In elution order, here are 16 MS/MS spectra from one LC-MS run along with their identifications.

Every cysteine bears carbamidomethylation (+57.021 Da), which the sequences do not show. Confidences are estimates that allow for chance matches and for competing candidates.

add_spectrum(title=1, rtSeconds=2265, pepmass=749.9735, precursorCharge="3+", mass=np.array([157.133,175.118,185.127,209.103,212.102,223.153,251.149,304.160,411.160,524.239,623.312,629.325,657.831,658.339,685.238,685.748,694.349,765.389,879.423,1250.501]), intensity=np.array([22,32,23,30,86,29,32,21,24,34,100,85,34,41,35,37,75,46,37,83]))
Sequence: AHDSLVAANPNECDNCGEM(+15.99)K (0.90)
Modified residues: oxidation on M19
Theoretical neutral mass: 2246.8991 Da
Matched intensity: 52%
Backbone bonds with an ion: 8 of 19
Peaks accounted for:
b6 623.31
y3 2+ 212.10
b7 694.35
b8 765.39
b9 879.42
y11 2+ 685.24
b5 524.24
b2 209.10
b4 411.16

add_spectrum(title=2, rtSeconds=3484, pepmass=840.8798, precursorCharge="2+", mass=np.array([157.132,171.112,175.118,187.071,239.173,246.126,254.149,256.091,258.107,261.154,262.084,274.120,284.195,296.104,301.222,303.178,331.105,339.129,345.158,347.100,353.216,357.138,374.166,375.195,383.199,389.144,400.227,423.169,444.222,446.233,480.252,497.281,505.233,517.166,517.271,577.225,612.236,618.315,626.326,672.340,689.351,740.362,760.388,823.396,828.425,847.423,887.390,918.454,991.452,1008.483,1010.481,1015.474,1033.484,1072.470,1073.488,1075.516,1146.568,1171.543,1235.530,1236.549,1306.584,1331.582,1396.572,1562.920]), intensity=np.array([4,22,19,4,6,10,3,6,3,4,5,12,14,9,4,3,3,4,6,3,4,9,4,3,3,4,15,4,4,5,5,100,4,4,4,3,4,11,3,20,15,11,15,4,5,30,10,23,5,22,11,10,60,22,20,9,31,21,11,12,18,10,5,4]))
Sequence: ADSTCIDASAATAAAER (0.99)
Modified residues: only the fixed ones
Theoretical neutral mass: 1679.7421 Da
Matched intensity: 42%
Backbone bonds with an ion: 13 of 16
Peaks accounted for:
y11 1033.48
y12 1146.57
y9 847.42
y10 918.45
y1 175.12
y13 1306.58
y8 760.39
y7 689.35
internal-CI 274.12
y6 618.32
b13 1235.53
internal-CI-CO 246.13
y11-H2O 1015.47
b4-H2O 357.14
b3-H2O 256.09
y4 446.23
internal-TC 262.08
b2 187.07
b5-H2O 517.17
internal-CID 389.14
y5 517.27
y3 375.20

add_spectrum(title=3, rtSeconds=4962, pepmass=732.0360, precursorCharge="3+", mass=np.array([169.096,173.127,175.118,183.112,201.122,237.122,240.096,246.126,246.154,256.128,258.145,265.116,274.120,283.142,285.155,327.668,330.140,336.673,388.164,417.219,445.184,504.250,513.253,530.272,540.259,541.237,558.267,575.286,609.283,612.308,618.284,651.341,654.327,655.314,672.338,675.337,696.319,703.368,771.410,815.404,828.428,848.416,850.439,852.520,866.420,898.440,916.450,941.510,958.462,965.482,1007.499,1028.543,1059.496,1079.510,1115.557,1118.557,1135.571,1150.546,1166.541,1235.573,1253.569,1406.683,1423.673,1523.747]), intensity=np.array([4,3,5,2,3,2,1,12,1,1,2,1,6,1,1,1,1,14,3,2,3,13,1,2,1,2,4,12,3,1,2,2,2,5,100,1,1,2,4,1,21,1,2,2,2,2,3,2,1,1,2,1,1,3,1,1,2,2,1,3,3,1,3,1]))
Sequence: CLNGLKETYSSLGVPASGNAR (0.99)
Modified residues: only the fixed ones
Theoretical neutral mass: 2193.0848 Da
Matched intensity: 88%
Backbone bonds with an ion: 17 of 20
Peaks accounted for:
y7 672.34
y9 828.43
y7 2+ 336.67
y5 504.25
a2 246.13
y6 575.29
b2 274.12
y7-NH3 655.31
y1 175.12
internal-PA 169.10
b5 558.27
y8 771.41
b11-H2O 1235.57
b11 1253.57
internal-SL 201.12
internal-SL-CO 173.13
b4 445.18
b8 916.45
b13 1423.67
b3 388.16
b9 1079.51
y7-H2O 654.33
a5 530.27
y4 417.22
b5-NH3 541.24
internal-TY-CO 237.12
internal-SL-H2O 183.11
b11-H2O 2+ 618.28
b8-H2O 898.44
y10 941.51
internal-KE 258.15
b7 815.40
y2 246.15
y11 1028.54
internal-TY 265.12
y7-H2O 2+ 327.67
internal-ASGN 330.14
b9 2+ 540.26
internal-PAS 256.13
b10 1166.54
internal-LNG 285.16

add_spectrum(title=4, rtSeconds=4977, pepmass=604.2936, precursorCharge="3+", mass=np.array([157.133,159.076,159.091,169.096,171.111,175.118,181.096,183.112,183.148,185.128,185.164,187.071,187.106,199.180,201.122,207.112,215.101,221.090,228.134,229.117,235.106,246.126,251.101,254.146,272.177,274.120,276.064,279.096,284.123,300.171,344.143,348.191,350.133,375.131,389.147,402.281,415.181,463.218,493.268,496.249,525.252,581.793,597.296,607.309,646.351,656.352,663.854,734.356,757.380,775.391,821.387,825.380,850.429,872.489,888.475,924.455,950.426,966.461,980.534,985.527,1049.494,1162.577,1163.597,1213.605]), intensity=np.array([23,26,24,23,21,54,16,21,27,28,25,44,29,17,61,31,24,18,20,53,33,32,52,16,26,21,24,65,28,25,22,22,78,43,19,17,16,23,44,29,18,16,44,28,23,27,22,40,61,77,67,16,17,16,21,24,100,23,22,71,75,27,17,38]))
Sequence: ADIDYALVESHTTYGR (0.99)
Modified residues: none
Theoretical neutral mass: 1809.8533 Da
Matched intensity: 33%
Backbone bonds with an ion: 10 of 15
Peaks accounted for:
y8 950.43
internal-DYA 350.13
y9 1049.49
y7 821.39
y1 175.12
y5 597.30
b2 187.07
y6 734.36
y4 496.25
y10 1162.58
a2 159.08
internal-IDYA 463.22
internal-YAL 348.19
internal-DID 344.14
y9 2+ 525.25
y10 2+ 581.79
b4 415.18

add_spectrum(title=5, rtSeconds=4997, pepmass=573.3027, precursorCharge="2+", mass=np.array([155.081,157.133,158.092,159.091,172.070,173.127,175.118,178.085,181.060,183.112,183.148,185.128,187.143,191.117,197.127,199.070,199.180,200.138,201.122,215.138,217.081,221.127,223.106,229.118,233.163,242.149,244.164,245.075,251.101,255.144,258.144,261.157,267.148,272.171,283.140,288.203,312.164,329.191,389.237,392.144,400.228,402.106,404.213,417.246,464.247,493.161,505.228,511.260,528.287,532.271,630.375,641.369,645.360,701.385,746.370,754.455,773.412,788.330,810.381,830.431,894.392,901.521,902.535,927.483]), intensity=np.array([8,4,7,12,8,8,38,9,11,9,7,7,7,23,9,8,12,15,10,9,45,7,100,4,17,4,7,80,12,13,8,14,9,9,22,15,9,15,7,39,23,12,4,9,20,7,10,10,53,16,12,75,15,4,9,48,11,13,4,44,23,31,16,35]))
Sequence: DEFLIQAGPR (0.99)
Modified residues: none
Theoretical neutral mass: 1144.5877 Da
Matched intensity: 48%
Backbone bonds with an ion: 8 of 9
Peaks accounted for:
b2 245.08
y6 641.37
y5 528.29
y7 754.46
a2 217.08
b3 392.14
y1 175.12
y8 901.52
y4 400.23
internal-FL-CO 233.16
y3 329.19
internal-FL 261.16
y2-NH3 255.14
b4 505.23
y5-NH3 511.26
y3-NH3 312.16
y2 272.17
b6 746.37
internal-GP 155.08
y1-NH3 158.09
internal-IQ 242.15

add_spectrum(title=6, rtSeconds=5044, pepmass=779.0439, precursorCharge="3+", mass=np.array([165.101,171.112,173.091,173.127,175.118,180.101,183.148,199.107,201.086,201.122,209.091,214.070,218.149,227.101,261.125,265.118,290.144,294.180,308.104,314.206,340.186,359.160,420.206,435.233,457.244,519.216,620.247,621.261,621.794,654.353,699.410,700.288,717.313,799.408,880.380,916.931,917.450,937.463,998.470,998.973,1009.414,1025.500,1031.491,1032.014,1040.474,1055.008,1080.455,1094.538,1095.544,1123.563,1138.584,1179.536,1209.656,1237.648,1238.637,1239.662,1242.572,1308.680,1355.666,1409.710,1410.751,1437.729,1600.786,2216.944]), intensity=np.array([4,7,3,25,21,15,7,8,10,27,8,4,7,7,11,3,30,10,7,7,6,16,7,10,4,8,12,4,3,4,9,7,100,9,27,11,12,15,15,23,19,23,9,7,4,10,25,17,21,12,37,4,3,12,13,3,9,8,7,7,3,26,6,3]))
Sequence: EPIYSARPELVAEYPTNDDR (0.99)
Modified residues: none
Theoretical neutral mass: 2334.1128 Da
Matched intensity: 64%
Backbone bonds with an ion: 11 of 19
Peaks accounted for:
y6 717.31
b10-H2O 1138.58
y2 290.14
y7 880.38
b13-H2O 1437.73
y9 1080.46
b9-H2O 1025.50
y17 2+ 13C 998.97
y1 175.12
y8 1009.41
y19-H2O 2+ 1094.54
y6 2+ 359.16
y17 2+ 998.47
b11-NH3 1238.64
b11-H2O 1237.65
y16 2+ 916.93
y18 2+ 1055.01
internal-AE 201.09
b7-H2O 799.41
a2 199.11
b12-H2O 1308.68
y4 519.22
b2-H2O 209.09
internal-VA 171.11
b2 227.10
y6-NH3 700.29
b14-H2O 1600.79
b3 340.19
y10 1179.54
internal-AE-CO 173.09

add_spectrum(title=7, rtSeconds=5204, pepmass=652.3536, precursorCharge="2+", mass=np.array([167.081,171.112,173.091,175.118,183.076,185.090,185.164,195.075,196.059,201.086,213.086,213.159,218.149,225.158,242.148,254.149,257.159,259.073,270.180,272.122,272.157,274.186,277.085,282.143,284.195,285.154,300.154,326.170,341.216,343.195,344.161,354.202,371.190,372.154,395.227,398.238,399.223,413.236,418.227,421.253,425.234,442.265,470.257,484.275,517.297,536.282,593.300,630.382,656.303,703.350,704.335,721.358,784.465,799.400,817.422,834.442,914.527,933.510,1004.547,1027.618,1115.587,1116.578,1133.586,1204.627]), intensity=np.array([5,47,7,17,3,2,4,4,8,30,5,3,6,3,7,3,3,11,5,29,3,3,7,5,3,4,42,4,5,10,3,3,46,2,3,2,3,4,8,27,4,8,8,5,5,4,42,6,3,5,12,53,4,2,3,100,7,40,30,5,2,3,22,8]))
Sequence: VAEAVLQGDFVR (0.99)
Modified residues: none
Theoretical neutral mass: 1302.6932 Da
Matched intensity: 83%
Backbone bonds with an ion: 11 of 11
Peaks accounted for:
y7 834.44
y6 721.36
b2 171.11
b4 371.19
b3 300.15
y5 593.30
y8 933.51
internal-AE 201.09
y9 1004.55
internal-AEA 272.12
y3 421.25
y10 1133.59
y1 175.12
y6-NH3 704.34
a4 343.20
y11 1204.63
b5 470.26
a5 442.27
internal-LQ 242.15
internal-AE-CO 173.09
internal-VLQ 341.22
b3-H2O 282.14
y6-H2O 703.35
y4 536.28
internal-EAVL 413.24
internal-VL-CO 185.16
internal-AE-H2O 183.08
internal-VL 213.16
y2-NH3 257.16
internal-AVL 284.20
a3 272.16
y2 274.19
y7-NH3 817.42
internal-VLQG 398.24
y10-H2O 1115.59

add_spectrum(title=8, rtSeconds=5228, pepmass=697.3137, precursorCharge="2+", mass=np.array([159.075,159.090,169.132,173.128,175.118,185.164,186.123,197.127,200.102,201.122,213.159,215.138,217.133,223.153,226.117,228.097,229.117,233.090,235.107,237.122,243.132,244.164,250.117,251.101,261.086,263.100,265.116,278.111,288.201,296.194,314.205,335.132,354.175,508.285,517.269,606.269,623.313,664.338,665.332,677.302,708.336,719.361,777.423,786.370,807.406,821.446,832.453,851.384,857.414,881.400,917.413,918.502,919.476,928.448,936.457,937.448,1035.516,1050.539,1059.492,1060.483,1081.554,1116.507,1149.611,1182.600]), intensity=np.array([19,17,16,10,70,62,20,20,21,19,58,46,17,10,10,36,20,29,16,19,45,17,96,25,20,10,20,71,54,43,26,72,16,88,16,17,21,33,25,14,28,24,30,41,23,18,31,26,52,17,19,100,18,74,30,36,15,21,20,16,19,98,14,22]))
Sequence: NYGMAAYDGYIR (0.99)
Modified residues: none
Theoretical neutral mass: 1392.6132 Da
Matched intensity: 38%
Backbone bonds with an ion: 9 of 11
Peaks accounted for:
y10 1116.51
a2 250.12
y4 508.29
y8 928.45
b3 335.13
b2 278.11
y1 175.12
y2 288.20
y7 857.41
y6 786.37
y5 623.31
b2-NH3 261.09
y9 1059.49

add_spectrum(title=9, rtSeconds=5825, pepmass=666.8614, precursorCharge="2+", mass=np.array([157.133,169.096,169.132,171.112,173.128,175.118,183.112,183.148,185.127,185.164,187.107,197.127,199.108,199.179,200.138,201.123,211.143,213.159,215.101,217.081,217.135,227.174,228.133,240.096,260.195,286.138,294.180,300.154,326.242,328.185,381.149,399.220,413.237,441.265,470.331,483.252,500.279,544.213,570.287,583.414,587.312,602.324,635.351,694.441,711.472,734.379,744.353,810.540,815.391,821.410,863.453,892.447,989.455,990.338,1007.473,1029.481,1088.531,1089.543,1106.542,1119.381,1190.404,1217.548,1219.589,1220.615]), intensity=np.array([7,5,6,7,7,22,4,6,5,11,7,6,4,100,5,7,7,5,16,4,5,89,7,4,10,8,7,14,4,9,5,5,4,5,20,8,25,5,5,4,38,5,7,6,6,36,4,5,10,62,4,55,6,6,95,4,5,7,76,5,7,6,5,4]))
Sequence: LLVDASFSPVER (0.99)
Modified residues: none
Theoretical neutral mass: 1331.7085 Da
Matched intensity: 74%
Backbone bonds with an ion: 8 of 11
Peaks accounted for:
a2 199.18
y9 1007.47
b2 227.17
y10 1106.54
y7 821.41
y8 892.45
y5 587.31
y6 734.38
y4 500.28
y1 175.12
internal-VD 215.10
internal-LV-CO 185.16
internal-LVD 328.19
y4-NH3 483.25
internal-VDA 286.14
internal-VD-CO 187.11
internal-PV-CO 169.13
y9-H2O 989.46
internal-PV 197.13
internal-LVDA 399.22
b4 441.27
y5-NH3 570.29
y10-H2O 1088.53
internal-LV 213.16
b3 326.24

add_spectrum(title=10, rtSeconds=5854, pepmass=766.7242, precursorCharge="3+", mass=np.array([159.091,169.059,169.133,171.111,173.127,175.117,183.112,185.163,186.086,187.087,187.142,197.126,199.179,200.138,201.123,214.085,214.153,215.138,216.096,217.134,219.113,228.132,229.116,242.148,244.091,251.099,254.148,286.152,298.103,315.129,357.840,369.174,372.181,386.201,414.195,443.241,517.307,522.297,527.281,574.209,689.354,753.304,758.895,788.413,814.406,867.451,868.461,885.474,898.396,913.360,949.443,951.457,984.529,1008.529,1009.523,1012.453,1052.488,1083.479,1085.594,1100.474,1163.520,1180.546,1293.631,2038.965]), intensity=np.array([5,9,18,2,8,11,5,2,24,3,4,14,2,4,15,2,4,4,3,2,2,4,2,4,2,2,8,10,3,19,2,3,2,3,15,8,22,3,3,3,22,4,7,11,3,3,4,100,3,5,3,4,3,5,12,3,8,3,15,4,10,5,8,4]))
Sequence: GQEVIDQDNTITVPVGDATLGR (0.99)
Modified residues: none
Theoretical neutral mass: 2297.1499 Da
Matched intensity: 73%
Backbone bonds with an ion: 12 of 21
Peaks accounted for:
y9 885.47
b2 186.09
y5 517.31
y7 689.35
b3 315.13
internal-VP-CO 169.13
internal-TV 201.12
b4 414.20
y11 1085.59
internal-VP 197.13
y1 175.12
y8 788.41
b2-NH3 169.06
internal-PVG 254.15
internal-TV-CO 173.13
y9 2+ 443.24
internal-TV-H2O 183.11
internal-TI 215.14
internal-TI-CO 187.14
b10 1100.47
y9-NH3 868.46
internal-NT 216.10
y10 984.53
y8-NH3 2+ 386.20
y9-H2O 867.45
b5 527.28
b3-NH3 298.10
internal-PVGD 369.17
b2 13C 187.09
internal-EV 229.12
internal-LG 171.11
internal-DQ 244.09

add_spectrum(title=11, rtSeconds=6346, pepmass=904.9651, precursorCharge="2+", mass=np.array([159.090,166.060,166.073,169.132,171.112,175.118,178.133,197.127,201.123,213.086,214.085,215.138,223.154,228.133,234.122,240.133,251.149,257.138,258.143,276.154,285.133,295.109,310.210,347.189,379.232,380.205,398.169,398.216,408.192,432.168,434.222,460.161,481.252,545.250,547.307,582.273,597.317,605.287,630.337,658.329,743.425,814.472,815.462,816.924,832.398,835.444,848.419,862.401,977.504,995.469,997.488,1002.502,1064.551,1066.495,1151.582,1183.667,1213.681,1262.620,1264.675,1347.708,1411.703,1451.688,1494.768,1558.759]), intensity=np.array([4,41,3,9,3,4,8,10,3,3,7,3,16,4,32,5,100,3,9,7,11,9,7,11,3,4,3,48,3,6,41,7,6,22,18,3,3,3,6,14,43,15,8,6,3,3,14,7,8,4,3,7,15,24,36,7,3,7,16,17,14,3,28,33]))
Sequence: IHFM(+15.99)LSSYAPVISAEK (0.99)
Modified residues: oxidation on M4
Theoretical neutral mass: 1807.9179 Da
Matched intensity: 79%
Backbone bonds with an ion: 14 of 15
Peaks accounted for:
b2 251.15
b3 398.22
y7 743.43
y4 434.22
y11 1151.58
y14 1558.76
y14-CH4SO 1494.77
b9 1066.50
b4 545.25
y5 547.31
y13-CH4SO 1347.71
y12 1264.68
a2 223.15
y10 1064.55
y8 814.47
y13 1411.70
b5 658.33
y15 2+ 848.42
internal-HF 285.13
y3 347.19
internal-PV 197.13
y2-H2O 258.14
internal-PV-CO 169.13
internal-FM(+15.99) 295.11
y9 977.50
internal-PVI 310.21
y2 276.15
b9-CH4SO 1002.50
b11 1262.62
a5 630.34
internal-HFM(+15.99) 432.17
b4-CH4SO 481.25
b3-H2O 380.21
b8 995.47
internal-HF-CO 257.14
internal-LS 201.12
b7 832.40
internal-FM(+15.99)L 408.19
internal-PVISAE 597.32
b10 2+ 582.27

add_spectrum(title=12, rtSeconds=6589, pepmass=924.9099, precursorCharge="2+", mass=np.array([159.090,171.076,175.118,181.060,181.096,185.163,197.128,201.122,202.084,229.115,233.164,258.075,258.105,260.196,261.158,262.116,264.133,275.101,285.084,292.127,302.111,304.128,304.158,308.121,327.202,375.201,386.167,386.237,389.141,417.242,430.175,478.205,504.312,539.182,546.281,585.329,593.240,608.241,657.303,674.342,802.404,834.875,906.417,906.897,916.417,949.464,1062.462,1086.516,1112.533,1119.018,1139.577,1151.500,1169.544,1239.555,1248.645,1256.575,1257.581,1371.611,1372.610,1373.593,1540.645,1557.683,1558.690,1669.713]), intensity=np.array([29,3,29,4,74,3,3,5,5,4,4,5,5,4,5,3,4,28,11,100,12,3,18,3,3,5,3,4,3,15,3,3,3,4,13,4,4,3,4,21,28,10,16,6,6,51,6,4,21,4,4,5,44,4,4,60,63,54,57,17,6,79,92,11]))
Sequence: YQWDSGYFQQEIER (0.99)
Modified residues: none
Theoretical neutral mass: 1847.8115 Da
Matched intensity: 77%
Backbone bonds with an ion: 12 of 13
Peaks accounted for:
b2 292.13
y12 13C 1558.69
y12 1557.68
y10 13C 1257.58
y10 1256.58
y11 13C 1372.61
y11 1371.61
y7 949.46
y9 1169.54
W immonium 159.09
y1 175.12
b2-NH3 275.10
y6 802.40
y8 1112.53
y5 674.34
y2 304.16
y3 417.24
y4 546.28
internal-WD 302.11
y13-NH3 2+ 834.88
y12-NH3 1540.65
internal-QE 258.11
y10-NH3 1239.56
a2 264.13
y5-NH3 657.30
b4 593.24
internal-WDS 389.14
b3 478.21
internal-SGY 308.12

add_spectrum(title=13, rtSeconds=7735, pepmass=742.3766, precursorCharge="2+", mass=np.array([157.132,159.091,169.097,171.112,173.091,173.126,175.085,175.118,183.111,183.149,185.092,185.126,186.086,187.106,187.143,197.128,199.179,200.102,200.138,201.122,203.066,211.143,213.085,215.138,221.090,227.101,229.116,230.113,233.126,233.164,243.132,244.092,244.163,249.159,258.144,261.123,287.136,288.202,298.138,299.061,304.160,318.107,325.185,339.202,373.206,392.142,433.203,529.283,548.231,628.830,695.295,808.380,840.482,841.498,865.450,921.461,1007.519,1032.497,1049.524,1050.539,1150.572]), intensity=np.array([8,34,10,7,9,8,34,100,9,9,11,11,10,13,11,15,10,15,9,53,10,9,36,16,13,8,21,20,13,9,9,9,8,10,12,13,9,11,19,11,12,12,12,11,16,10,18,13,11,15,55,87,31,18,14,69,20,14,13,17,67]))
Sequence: YGITQLIFDEER (0.99)
Modified residues: none
Theoretical neutral mass: 1482.7355 Da
Matched intensity: 40%
Backbone bonds with an ion: 10 of 11
Peaks accounted for:
y1 175.12
y6 808.38
y7 921.46
y9 1150.57
y5 695.30
y3 433.20
y8-NH3 1032.50
y8 1049.52
b2 221.09
y2 304.16
y4 548.23
internal-FDE 392.14
y2-NH3 287.14

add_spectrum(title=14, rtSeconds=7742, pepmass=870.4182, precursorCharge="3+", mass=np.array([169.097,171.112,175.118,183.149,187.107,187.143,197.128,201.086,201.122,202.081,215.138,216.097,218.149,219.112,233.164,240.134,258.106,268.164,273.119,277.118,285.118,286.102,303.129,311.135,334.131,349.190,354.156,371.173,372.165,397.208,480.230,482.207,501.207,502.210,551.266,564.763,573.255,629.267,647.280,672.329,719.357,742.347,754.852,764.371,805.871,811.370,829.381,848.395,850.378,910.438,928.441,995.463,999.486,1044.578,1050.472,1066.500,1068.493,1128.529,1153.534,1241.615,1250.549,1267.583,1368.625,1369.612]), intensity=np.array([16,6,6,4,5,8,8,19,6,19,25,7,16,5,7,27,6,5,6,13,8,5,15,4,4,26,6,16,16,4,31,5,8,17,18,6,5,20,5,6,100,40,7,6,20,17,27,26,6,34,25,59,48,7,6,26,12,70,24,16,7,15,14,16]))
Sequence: AYHEQLSVAEITNAAFEPASMMAK (0.98)
Modified residues: none
Theoretical neutral mass: 2608.2302 Da
Matched intensity: 58%
Backbone bonds with an ion: 15 of 23
Peaks accounted for:
b10 1128.53
b9 999.49
b6 742.35
b8-H2O 910.44
y4 480.23
b7 829.38
y3 349.19
internal-IT 215.14
b8 928.44
y11 1153.53
b5 629.27
y15 2+ 805.87
internal-AE 201.09
b7-H2O 811.37
y2 218.15
b11 1241.62
internal-PA 169.10
b3 372.17
y12 1267.58
y13 1368.63
internal-FE 277.12
b4 501.21
internal-IT-CO 187.14
internal-IT-H2O 197.13
y12-NH3 1250.55
internal-TN 216.10
b14 2+ 764.37
internal-EQ 258.11
internal-VA 171.11
b10 2+ 564.76
y2-NH3 201.12
b3-H2O 354.16
internal-SV 187.11
internal-AF 219.11
y6-NH3 2+ 311.14

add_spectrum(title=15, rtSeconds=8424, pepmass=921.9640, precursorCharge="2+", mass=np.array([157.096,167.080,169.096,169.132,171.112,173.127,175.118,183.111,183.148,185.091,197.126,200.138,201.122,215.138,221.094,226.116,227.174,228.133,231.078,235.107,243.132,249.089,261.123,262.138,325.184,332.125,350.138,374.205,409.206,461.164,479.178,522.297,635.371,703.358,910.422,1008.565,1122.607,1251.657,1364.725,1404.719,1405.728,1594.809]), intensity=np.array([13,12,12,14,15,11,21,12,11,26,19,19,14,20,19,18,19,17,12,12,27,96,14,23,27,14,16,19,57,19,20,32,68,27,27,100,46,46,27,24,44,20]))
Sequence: M(+15.99)TTELENPYILLFDK (0.99)
Modified residues: oxidation on M1
Theoretical neutral mass: 1841.9121 Da
Matched intensity: 67%
Backbone bonds with an ion: 10 of 14
Peaks accounted for:
y8 1008.57
b2 249.09
y5 635.37
y3 409.21
y9 1122.61
y10 1251.66
y4 522.30
internal-EL 243.13
y11 1364.73
b2-CH4SO 185.09
y2 262.14
internal-EL-CO 215.14
y13 1594.81
b4 479.18
internal-PYI 374.21
b4-H2O 461.16
a2 221.09
internal-IL 227.17
b3 350.14
b3-H2O 332.13
internal-PY 261.12
b2-H2O 231.08

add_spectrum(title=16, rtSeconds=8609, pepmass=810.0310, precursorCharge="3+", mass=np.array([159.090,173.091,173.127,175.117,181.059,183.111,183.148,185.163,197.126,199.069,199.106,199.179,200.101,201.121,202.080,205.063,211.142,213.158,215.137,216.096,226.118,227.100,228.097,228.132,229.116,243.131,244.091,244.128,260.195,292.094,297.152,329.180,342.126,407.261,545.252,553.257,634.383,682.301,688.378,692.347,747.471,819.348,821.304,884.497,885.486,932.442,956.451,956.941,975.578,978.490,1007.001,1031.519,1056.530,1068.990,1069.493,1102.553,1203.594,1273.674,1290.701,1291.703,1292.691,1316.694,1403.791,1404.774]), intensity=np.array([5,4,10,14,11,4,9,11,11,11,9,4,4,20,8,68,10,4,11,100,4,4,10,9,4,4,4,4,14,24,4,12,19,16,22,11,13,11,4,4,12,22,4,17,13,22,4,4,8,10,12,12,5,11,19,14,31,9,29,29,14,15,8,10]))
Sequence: M(+15.99)GSPEDMSNFITAVIHEGSFDK (0.90)
Modified residues: oxidation on M1
Theoretical neutral mass: 2427.0723 Da
Matched intensity: 34%
Backbone bonds with an ion: 10 of 21
Peaks accounted for:
b2 205.06
y11 1203.59
b3 292.09
y8 932.44
y7 819.35
internal-PED 342.13
y19 2+ 13C 1069.49
y12 1316.69
y10 1102.55
y9 1031.52
y6 682.30
y5 553.26
y19 2+ 1068.99
b3-CH4SO 228.10
y2-H2O 244.13

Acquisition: For digestion, trypsin was used. Data were collected on Q Exactive.